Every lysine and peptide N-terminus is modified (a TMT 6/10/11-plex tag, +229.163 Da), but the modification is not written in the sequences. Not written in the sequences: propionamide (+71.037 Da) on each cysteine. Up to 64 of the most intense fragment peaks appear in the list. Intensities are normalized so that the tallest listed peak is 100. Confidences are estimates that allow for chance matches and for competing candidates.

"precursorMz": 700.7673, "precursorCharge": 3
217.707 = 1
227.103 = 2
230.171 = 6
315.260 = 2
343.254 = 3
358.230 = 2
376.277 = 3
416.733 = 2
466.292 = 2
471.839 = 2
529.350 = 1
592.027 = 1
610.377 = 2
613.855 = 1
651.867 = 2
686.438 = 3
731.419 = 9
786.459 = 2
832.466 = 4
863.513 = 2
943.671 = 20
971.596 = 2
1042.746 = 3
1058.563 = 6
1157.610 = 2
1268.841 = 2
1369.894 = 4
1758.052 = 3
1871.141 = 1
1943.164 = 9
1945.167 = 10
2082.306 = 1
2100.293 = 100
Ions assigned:
m/z 230.171: whole tag
m/z 315.260: a1
m/z 343.254: b1
m/z 376.277: y1
m/z 529.350: b3
m/z 731.419: b5
m/z 832.466: b6
m/z 943.671: y4
m/z 1042.746: y5
m/z 1058.563: b8
m/z 1157.610: b9
m/z 1268.841: y7
m/z 1369.894: y8
m/z 1758.052: y12
m/z 2100.293: prec
Sequence: ISVSDTPEVPIKK [firm]
Calculated monoisotopic mass: 2099.2810 Da; Matched intensity: 79%; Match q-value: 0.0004; Organism: Mus musculus; Stretches of unproven order: S2-V3, S4-D5, P7-E8, P10-K12

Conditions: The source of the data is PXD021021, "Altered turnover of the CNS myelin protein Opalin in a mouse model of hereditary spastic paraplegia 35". The sample originates from Mus musculus. Conditions of this sample: material: brain myelin; mixed conditions: wild type and FA2H knockout at 6, 13 and 17 months. Cleavage enzyme: trypsin. Recorded on LTQ Orbitrap Velos. Peaks come from MaxQuant's processed lists, in which most multiply charged fragments are given as 1+.